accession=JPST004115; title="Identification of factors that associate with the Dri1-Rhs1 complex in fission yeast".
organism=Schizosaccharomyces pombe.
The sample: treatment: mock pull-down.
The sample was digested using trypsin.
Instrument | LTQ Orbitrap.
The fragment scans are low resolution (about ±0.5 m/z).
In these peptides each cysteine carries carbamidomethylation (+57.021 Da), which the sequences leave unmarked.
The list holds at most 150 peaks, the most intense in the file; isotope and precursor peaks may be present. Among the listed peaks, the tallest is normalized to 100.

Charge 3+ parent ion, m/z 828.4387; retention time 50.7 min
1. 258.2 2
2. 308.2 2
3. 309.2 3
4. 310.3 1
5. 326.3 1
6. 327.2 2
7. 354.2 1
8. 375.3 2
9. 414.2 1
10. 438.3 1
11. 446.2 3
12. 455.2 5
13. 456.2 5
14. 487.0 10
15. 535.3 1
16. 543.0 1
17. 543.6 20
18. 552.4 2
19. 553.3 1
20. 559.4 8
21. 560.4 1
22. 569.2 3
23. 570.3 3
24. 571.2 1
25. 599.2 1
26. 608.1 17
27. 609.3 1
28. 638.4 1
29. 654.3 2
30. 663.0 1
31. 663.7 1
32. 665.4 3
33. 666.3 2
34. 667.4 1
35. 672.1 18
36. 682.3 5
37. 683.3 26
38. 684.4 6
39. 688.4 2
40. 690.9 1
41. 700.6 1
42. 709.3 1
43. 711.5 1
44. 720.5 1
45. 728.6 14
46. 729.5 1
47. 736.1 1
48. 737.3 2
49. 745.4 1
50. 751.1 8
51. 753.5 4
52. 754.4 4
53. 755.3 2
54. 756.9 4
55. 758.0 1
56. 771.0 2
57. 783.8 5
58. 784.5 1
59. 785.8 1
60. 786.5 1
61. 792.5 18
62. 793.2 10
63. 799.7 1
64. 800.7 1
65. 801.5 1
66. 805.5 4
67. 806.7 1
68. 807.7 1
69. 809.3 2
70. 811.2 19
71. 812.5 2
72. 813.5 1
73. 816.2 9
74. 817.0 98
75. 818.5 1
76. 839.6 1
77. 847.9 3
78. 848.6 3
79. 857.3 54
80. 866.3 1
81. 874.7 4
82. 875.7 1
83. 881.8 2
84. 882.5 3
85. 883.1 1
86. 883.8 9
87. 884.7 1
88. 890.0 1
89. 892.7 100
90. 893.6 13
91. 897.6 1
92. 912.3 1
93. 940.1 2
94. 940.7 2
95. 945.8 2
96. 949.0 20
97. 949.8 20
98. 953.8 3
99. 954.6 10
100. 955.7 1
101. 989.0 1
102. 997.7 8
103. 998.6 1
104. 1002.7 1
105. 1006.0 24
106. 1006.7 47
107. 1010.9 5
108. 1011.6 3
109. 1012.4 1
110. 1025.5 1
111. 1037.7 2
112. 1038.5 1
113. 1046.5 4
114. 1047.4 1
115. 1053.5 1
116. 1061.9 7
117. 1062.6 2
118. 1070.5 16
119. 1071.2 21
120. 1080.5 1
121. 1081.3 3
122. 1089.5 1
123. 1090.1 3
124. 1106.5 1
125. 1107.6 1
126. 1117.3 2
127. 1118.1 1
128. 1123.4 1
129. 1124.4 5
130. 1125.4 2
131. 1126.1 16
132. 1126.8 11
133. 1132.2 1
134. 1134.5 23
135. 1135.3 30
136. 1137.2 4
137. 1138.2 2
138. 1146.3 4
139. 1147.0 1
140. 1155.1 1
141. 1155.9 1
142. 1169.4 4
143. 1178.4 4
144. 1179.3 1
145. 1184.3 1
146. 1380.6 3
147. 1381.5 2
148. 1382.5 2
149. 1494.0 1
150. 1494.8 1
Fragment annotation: 892.7 is y15++ | 857.3 is y14++ | 683.3 is b6-NH3+ | 1006.0 is y17++ | 1134.5 is y19++ | 949.0 is y16++ | 543.6 is y9++ | 792.5 is y13++ | 672.1 is y11++ | 608.1 is y10++ | 1070.5 is y18++ | 1126.1 is y19-NH3++ or y19-H2O++ | 728.6 is y12++ | 487.0 is y8++ | 883.8 is y15-H2O++ | 816.2 is y7+ | 751.1 is y19-H2O+++ or y19-NH3+++ | 559.4 is y5+ | 684.4 is b6-NH3+ 13C | 456.2 is b4-NH3+ | 682.3 is b6-H2O+ | 455.2 is b4-H2O+ | 1178.4 is y20++ | 570.3 is b5-NH3+ | 1380.6 is b12-H2O+ | 569.2 is b5-H2O+ | 882.5 is b8-H2O+ | 446.2 is y4+ | 327.2 is b3-NH3+ | 1381.5 is b12-H2O+ 13C | 375.3 is y3+ | 560.4 is y5+ 13C | 571.2 is b5-NH3+ 13C
Proposed sequence: QSQENLAEQLQELRQELASLR [very high]
PTMs: none
Theoretical neutral mass: 2482.2776 Da
Mass error: +6.7 ppm
Explained intensity: 50%
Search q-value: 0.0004
Protein match: Large ribosomal subunit protein uL29 (rpl35, O74904)
Location: 11-31
Organism: Schizosaccharomyces pombe
Neutral mass: 2482.294 Da